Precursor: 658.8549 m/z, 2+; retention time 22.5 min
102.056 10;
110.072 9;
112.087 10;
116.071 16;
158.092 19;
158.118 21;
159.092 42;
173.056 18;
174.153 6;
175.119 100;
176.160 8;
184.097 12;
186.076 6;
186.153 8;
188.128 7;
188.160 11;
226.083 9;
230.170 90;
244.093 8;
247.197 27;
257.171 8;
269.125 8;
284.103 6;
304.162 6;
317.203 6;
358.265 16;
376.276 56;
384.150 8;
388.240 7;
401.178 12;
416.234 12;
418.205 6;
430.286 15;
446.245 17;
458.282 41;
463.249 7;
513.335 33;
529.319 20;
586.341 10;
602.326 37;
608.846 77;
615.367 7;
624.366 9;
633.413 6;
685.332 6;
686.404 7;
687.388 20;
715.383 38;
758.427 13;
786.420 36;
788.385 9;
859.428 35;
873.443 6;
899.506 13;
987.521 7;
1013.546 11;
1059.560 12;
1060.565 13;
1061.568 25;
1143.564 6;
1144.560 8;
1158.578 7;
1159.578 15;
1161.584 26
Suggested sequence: [TMT6plex]-K[Succinyl]AGEALNER - 0.90
Modifications: a TMT 6/10/11-plex tag on the N-terminus and succinylation on K1 | Matched intensity: 47% | Bond coverage: 8 of 8 | Precursor neutral mass: 1315.695 Da
Labelled peaks:
y(1): 175.119
whole tag: 230.170
b(1): 458.282
b(4): 715.383
y(5): 602.326
b(5): 786.420
y(8): 859.428
b(2): 529.319
a(4): 687.388
y(1)-17: 158.092
a(1): 430.286
a(5): 758.427
b(6): 899.506
y(3)-17: 401.178
b(7): 1013.546
immonium E: 102.056
immonium R-17: 112.087
b(3): 586.341
y(7): 788.385
y(2): 304.162
y(3): 418.205

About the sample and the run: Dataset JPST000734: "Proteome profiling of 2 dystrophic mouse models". The material is from Mus musculus. Conditions of this sample: strain: C57BL/6 background; material: tibialis anterior muscle; health: mixed: healthy and Duchenne muscular dystrophy models; time: 80 weeks of age; multiplexed genotypes: wild type, mdx, mdx52 (3 mice each); fraction: IEF fraction 34. The digestion used trypsin. Run on Q Exactive, fragmented with HCD.